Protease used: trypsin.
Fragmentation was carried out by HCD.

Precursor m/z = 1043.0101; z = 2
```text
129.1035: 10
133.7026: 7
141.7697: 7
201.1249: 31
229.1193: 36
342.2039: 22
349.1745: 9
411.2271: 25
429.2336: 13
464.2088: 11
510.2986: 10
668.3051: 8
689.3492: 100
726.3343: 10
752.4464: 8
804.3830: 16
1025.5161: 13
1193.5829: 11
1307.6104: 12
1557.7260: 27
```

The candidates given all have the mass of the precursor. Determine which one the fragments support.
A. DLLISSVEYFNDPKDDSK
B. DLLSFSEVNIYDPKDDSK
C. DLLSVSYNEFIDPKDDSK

Answer: C
Matching the b and y ions to the spectrum gives 5 for A, 6 for B and 9 for C.

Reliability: 99%
What each peak is:
ion	m/z
y1-H2O+	129.1035
a2+	201.1249
b2+	229.1193
b3+	342.2039
y3+	349.1745
b4-H2O+	411.2271
b4+	429.2336
b5-H2O+	510.2986
y6+	689.3492
y7+	804.3830
y10+	1193.5829
y11+	1307.6104
y13+	1557.7260